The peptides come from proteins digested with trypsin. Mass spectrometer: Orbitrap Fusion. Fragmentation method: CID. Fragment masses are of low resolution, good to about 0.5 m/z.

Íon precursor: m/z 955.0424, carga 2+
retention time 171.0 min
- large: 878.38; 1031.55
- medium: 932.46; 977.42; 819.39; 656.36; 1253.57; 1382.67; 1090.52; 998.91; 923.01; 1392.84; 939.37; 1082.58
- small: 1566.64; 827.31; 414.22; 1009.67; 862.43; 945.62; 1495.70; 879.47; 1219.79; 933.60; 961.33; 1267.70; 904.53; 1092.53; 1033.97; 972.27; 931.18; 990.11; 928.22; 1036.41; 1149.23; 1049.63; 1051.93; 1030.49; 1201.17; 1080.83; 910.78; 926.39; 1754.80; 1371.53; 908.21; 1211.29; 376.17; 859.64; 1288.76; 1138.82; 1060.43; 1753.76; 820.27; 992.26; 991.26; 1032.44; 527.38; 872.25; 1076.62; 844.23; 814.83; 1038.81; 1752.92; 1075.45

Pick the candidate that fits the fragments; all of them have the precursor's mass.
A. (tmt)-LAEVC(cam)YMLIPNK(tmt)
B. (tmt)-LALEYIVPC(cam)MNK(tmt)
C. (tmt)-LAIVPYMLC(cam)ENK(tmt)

Option B: (tmt)-LALEYIVPC(cam)MNK(tmt). In terms of matched b and y ions, the counts are 5 for A, 15 for B and 6 for C.

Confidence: 0.99
Assigned peaks: 376.17 y1, 414.22 b2, 527.38 b3, 656.36 b4, 819.39 b5, 820.27 b5 iso1, 878.38 y5, 879.47 y5 iso1, 904.53 a6, 932.46 b6, 933.60 b6 iso1, 977.42 y6, 1031.55 b7, 1032.44 b7 iso1, 1090.52 y7, 1253.57 y8, 1288.76 b9, 1382.67 y9, 1495.70 y10, 1566.64 y11